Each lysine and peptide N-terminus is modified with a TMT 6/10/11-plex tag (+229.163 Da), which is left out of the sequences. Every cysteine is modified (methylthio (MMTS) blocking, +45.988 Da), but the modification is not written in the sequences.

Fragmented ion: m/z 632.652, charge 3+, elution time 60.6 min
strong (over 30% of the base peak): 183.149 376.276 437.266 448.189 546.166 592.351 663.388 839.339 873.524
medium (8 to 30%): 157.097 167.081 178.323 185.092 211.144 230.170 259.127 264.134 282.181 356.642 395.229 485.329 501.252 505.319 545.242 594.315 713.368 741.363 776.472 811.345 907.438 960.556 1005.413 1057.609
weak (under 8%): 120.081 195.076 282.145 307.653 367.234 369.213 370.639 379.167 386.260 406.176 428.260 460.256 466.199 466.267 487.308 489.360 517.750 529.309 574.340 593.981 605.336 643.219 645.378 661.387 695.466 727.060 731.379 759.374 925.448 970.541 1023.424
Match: CS[Phospho]PPVPSPLASEK (very high, 99%)
Modified residues: phosphorylation on S2; Elemental formula: C74[13C]8H137N16[15N]2O26PS2; Bond coverage: 11 of 12; Organism: Mus musculus; Order not shown by the fragments: P4-V5
Interpreted peaks: 157.097 internal-PS-CO, 167.081 internal-PS-H2O, 183.149 internal-PL-CO, 185.092 internal-PS, 211.144 internal-PL, 230.170 cleaved tag, 264.134 internal-PSP-H2O, 282.145 internal-PSP, 282.181 internal-PLA, 369.213 internal-SPLA, 376.276 y1+, 379.167 b1+, 395.229 internal-PSPL, 428.260 y6-H2O++, 437.266 y6++, 448.189 b2-H3PO4+, 466.267 internal-PSPLA, 487.308 y2-H2O+, 505.319 y2+, 529.309 y8++, 545.242 b3-H3PO4+, 546.166 b2+, 574.340 y3-H2O+, 592.351 y3+, 643.219 b3+, 645.378 y4-H2O+, 663.388 y4+, 741.363 b5-H3PO4+, 776.472 y5+, 811.345 a5+, 839.339 b5+, 873.524 y6+, 925.448 b7-H3PO4+, 960.556 y7+, 1005.413 b7-H2O+, 1023.424 b7+, 1057.609 y8+

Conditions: Biological source: Mus musculus. Sample conditions: strain: C57BL/6J; material: quadriceps muscle; extract: TiO2 phosphopeptide enrichment (acetyl-lysine flow-through); sex: male; mixed groups: young, aged, aged + Corylin, pooled reference. The digestion used trypsin. Recorded on Orbitrap Fusion Lumos.